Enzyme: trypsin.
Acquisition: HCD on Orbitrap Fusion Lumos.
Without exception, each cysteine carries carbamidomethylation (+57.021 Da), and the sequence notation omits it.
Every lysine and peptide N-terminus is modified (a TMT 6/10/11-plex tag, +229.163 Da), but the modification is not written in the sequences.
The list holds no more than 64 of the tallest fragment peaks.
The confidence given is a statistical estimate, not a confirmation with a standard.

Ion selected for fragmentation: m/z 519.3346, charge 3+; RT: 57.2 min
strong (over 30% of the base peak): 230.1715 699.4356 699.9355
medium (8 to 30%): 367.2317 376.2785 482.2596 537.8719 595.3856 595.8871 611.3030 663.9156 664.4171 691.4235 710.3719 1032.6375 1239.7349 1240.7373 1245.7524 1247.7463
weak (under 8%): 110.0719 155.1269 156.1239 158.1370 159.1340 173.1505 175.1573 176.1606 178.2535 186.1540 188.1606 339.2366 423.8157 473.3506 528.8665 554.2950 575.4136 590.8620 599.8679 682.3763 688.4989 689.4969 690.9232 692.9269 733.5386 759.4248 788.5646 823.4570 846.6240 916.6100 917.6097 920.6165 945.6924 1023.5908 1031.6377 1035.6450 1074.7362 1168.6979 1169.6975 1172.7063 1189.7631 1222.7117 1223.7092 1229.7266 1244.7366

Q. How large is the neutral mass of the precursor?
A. With 1.00728 as the proton mass, (m/z − 1.00728) × 3 = 1554.982 Da.

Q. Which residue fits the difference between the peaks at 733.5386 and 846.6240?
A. The gap equals 113.0854 and corresponds to leucine or isoleucine (L/I), which has a residue mass of 113.0841.

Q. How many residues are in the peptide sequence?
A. Length: 7 residues.

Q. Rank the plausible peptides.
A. HDEVLKK - confident, 99%

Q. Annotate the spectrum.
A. [(110.0719, "imm H"), (230.1715, "whole tag"), (339.2366, "a1"), (367.2317, "b1"), (376.2785, "y1"), (423.8157, "y3^2"), (473.3506, "y4^2"), (482.2596, "b2"), (528.8665, "y5-H2O^2"), (537.8719, "y5^2"), (590.8620, "b6^2"), (595.3856, "y6^2"), (595.8871, "y6^2+i"), (611.3030, "b3"), (682.3763, "a4"), (710.3719, "b4"), (733.5386, "y2"), (823.4570, "b5"), (846.6240, "y3"), (945.6924, "y4"), (1074.7362, "y5"), (1189.7631, "y6")]